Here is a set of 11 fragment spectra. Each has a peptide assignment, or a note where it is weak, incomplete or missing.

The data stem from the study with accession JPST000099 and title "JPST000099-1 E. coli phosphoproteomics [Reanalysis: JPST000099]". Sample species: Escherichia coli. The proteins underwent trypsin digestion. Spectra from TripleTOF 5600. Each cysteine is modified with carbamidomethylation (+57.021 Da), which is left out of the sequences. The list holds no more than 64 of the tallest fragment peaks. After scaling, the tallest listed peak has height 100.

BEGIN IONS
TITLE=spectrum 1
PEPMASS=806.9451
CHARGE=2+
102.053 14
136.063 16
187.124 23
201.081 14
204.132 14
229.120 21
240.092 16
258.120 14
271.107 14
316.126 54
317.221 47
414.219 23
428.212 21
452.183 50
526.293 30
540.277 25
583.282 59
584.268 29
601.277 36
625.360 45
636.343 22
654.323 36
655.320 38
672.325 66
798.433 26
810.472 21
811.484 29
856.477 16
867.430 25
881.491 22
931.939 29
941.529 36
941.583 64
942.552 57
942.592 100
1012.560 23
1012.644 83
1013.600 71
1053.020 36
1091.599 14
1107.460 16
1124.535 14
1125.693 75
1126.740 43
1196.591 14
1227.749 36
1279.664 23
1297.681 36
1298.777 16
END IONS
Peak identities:
ion	m/z
a1+	102.053
y3+	317.221
internal PSLDL	526.293
b6-H2O+	583.282
b6+	601.277
internal PSLDLV	625.360
b7-H2O+	654.323
b7+	672.325
p-NH3++	798.433
y9+	941.583
y11+	1125.693
Match: EGEATLAPSLDLVGKI
Confidence: 90%
Lower-ranked matches: n/a

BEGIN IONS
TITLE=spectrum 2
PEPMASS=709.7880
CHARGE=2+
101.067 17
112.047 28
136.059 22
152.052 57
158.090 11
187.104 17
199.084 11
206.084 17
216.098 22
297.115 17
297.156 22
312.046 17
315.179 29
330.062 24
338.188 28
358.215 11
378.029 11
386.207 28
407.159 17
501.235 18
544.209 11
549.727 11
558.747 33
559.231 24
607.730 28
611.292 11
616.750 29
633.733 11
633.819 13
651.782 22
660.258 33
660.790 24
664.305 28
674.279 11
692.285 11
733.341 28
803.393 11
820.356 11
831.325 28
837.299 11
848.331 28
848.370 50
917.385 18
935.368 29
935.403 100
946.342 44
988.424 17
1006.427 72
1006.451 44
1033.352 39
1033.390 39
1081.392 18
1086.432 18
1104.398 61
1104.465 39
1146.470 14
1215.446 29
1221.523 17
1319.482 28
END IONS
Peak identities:
ion	m/z
y1-NH3+	158.090
internal SQ	216.098
b3-H2O+	297.156
y2+	338.188
b4+	386.207
y5-H2O++	407.159
y9-H2O++	607.730
y10++	660.258
p-H3PO4++	660.790
y4+	664.305
y5-H3PO4+	733.341
b8-H3PO4+	820.356
y6-H3PO4+	848.370
y7-H3PO4+	935.403
y6+	946.342
y8-H3PO4+	1006.427
y7+	1033.352
b9+	1081.392
y8+	1104.398
b10-H3PO4+	1146.470
y9-NH3+	1215.446
y10-H3PO4+	1221.523
y10+	1319.482
Match: VSQASDS[Phospho]YYYR
Confidence: 99%
Lower-ranked matches: n/a

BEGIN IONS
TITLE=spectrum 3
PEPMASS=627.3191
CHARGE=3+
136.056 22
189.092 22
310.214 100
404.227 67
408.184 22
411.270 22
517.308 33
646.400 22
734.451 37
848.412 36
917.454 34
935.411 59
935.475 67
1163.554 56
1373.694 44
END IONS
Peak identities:
ion	m/z
b3-H3PO4+	310.214
y3+	404.227
b3+	408.184
y4+	517.308
b7-H3PO4+	734.451
y7+	848.412
y10+	1163.554
y12+	1373.694
Match: T[Phospho]ILVPIDISDSELTQR
Confidence: 90%
Lower-ranked matches: n/a

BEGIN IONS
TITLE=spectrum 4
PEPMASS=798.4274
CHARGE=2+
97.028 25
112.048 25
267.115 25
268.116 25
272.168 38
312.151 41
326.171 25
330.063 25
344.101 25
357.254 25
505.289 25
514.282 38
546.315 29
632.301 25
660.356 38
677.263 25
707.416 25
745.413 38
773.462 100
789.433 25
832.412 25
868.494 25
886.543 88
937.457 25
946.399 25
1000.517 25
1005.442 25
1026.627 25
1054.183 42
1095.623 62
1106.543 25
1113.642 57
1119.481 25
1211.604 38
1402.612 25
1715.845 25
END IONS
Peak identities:
ion	m/z
y5+	546.315
y6+	660.356
y7+	773.462
p-H2O++	789.433
y8+	886.543
y11-H3PO4+	1113.642
y11+	1211.604
Match: LASLS[Phospho]SALLNSALQK
Confidence: 65%
Lower-ranked matches: LASLSS[Phospho]ALLNSALQK [25%]

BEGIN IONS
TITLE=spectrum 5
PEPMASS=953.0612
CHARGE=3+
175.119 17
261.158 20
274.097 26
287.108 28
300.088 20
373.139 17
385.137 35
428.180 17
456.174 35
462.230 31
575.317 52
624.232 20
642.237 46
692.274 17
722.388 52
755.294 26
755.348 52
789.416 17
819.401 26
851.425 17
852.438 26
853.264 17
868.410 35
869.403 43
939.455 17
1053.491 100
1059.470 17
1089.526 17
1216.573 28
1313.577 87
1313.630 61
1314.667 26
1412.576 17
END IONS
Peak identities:
ion	m/z
y1+	175.119
internal FI	261.158
internal DADA	373.139
b4-H3PO4+	385.137
b5-H3PO4+	456.174
y4+	462.230
y5+	575.317
b7-H3PO4+	642.237
y6+	722.388
y7+	851.425
b9-H3PO4+	868.410
y9+	1053.491
y18++	1059.470
y11+	1313.577
Match: T[Phospho]DADAADLITSDCDPYDSEFITGER
Confidence: 85%
Lower-ranked matches: n/a

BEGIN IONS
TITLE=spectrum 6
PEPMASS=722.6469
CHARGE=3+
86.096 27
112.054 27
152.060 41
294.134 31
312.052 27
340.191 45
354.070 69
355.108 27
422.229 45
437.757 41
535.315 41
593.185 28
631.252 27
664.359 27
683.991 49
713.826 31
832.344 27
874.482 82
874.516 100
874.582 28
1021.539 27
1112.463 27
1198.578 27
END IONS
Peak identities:
ion	m/z
imm L/I	86.096
b3+	354.070
y7++	437.757
y4+	535.315
b6-H3PO4+	631.252
y5+	664.359
y7+	874.516
y8+	1021.539
Match: S[Phospho]GEIDM[Oxidation]TNNSM[Oxidation]PIELFQK
Confidence: 85%
Lower-ranked matches: n/a

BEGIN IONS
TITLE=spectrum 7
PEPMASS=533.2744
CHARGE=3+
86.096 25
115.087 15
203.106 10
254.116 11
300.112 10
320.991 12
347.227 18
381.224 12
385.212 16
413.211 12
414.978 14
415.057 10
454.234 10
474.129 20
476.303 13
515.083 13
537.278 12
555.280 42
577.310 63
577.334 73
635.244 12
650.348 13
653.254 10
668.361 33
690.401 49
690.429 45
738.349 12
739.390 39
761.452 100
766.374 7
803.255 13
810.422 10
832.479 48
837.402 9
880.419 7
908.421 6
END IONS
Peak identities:
ion	m/z
imm L/I	86.096
a2+	115.087
y3+	347.227
y7++	381.224
b4+	385.212
b5-H3PO4+	454.234
b6-H3PO4+	555.280
y5+	577.310
b6-H2O+	635.244
b6+	653.254
b7-H3PO4+	668.361
y6+	690.401
b8-H3PO4+	739.390
y7+	761.452
b9-H3PO4+	810.422
y8+	832.479
a9+	880.419
b9+	908.421
Match: AALES[Phospho]TLAAITESLK
Confidence: 90%
Lower-ranked matches: AALEST[Phospho]LAAITESLK [5%]

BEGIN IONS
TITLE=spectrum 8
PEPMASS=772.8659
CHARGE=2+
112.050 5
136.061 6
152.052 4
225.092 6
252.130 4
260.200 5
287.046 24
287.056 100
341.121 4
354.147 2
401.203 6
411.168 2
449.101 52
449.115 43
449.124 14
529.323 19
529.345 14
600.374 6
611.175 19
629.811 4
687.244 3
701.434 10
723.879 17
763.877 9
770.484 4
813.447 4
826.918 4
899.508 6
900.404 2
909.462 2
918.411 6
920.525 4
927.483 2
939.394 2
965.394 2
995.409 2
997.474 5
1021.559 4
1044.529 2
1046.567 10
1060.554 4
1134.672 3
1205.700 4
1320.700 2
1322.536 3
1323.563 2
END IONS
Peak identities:
ion	m/z
y2+	260.200
b4+	401.203
y5+	529.345
y6+	600.374
y7+	701.434
p-H3PO4++	723.879
p-H2O++	763.877
y8-NH3+	813.447
y9-H3PO4+	899.508
b9-H3PO4+	918.411
y9+	997.474
y10-H3PO4+	1046.567
Match: VATEFS[Phospho]ETAPATLK
Confidence: 90%
Lower-ranked matches: n/a

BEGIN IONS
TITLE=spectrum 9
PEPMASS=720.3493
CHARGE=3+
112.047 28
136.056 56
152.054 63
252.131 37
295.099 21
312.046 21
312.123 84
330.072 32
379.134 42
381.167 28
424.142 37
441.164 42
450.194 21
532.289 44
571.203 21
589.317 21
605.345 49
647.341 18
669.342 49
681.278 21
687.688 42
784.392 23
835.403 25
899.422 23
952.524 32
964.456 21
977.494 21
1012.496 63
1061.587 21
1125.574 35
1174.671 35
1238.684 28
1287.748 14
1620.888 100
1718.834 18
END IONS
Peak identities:
ion	m/z
b4-H3PO4+	441.164
y4+	532.289
y5+	669.342
p-H3PO4+++	687.688
y6+	784.392
y7+	899.422
y8+	1012.496
y9-CH4SO+	1061.587
y9+	1125.574
y10-CH4SO+	1174.671
y10+	1238.684
y11-CH4SO+	1287.748
y14+	1620.888
Match: S[Phospho]NQEPATILLIDDHPM[Oxidation]LR
Confidence: 85%
Lower-ranked matches: n/a

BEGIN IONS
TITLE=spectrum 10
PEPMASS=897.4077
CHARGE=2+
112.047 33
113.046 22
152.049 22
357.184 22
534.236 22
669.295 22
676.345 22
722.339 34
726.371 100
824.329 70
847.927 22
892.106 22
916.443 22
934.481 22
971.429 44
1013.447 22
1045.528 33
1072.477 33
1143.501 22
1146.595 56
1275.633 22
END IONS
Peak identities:
ion	m/z
b7+	722.339
y7-H3PO4+	726.371
y7+	824.329
y8+	971.429
y10-H3PO4+	1045.528
y9+	1072.477
y10+	1143.501
y12-H3PO4+	1275.633
Match: GISYETATFPWAAS[Phospho]GR
Confidence: 90%
Lower-ranked matches: n/a

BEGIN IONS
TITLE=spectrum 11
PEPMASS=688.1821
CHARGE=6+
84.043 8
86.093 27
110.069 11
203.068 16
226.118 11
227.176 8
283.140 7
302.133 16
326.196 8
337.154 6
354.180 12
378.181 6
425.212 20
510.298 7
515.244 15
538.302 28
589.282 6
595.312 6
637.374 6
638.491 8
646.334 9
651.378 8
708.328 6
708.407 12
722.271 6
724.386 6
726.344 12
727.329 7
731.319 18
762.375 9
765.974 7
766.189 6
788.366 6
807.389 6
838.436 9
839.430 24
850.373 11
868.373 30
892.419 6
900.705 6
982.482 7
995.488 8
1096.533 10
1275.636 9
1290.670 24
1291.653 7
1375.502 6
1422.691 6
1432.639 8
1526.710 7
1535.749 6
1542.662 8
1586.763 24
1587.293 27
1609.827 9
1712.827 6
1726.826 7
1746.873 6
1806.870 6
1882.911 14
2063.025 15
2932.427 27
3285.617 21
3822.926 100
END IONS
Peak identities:
ion	m/z
imm H	110.069
b2+	203.068
internal PQ	226.118
internal IL	227.176
internal PQG	283.140
b3+	302.133
internal PQGA	354.180
y3+	378.181
y4+	515.244
internal PQGAAI	538.302
b8-H2O+	708.328
b8+	726.344
y6+	731.319
b9+	839.430
y7-H2O+	850.373
y7+	868.373
y11+	1290.670
y25++	1422.691
y29++	1586.763
y14+	1609.827
y15+	1746.873
y30+	3285.617
y36+	3822.926
Match: SDVPQGAAILGAISGAHHVHQMAEHYGVPVILHTDHCAK
Confidence: 90%
Lower-ranked matches: n/a